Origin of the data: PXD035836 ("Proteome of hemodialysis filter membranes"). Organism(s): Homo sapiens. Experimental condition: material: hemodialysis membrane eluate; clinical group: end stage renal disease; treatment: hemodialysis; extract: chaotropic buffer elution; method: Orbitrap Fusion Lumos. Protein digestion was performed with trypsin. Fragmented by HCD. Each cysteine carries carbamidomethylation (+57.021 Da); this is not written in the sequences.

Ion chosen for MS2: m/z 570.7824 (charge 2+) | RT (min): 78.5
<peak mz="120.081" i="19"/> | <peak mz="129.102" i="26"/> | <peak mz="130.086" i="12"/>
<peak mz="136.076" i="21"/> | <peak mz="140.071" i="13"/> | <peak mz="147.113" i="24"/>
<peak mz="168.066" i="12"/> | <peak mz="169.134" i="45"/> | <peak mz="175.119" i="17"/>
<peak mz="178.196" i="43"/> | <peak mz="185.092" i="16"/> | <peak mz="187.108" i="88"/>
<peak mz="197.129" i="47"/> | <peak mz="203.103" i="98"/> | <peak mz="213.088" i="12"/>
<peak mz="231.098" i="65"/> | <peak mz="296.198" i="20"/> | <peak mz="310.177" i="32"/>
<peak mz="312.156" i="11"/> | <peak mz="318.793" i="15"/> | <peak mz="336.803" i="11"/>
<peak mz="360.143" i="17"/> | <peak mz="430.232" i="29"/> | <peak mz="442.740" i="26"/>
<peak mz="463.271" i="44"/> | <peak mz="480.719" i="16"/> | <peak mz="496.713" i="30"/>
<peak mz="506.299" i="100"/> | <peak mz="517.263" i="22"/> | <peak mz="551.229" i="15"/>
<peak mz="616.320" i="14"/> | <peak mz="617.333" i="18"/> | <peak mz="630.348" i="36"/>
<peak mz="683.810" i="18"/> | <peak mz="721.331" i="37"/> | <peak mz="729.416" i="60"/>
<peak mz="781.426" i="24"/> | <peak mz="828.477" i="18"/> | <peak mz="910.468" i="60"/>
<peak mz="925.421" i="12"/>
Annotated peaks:
* 147.113 = y1
* 310.177 = y2
* 506.299 = y4
* 781.426 = y6
* 910.468 = y7
* 231.098 = b2
* 360.143 = b3
* 129.102 = y1-H2O
* 130.086 = y1-NH3
* 617.333 = y5-NH3
* 213.088 = b2-H2O
* 203.103 = a2
* 169.134 = int. PV-CO
* 197.129 = int. PV
* 120.081 = Imm-F
* 136.076 = Imm-Y
Putative peptide: TEEFQPVYK
Probability: 99%
Modifications: none
Theoretical neutral mass: 1139.5499 Da
Explained intensity: 50%
Cleavages seen: 5 of 8
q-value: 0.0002
From protein: Integrin beta-1 (ITGB1, P05556)
Taxon: Homo sapiens
Precursor neutral mass: 1139.550 Da
Specificity: one end was not made by the enzyme
Residues the ladder does not order: T1-E2, F4-Q5, P6-V7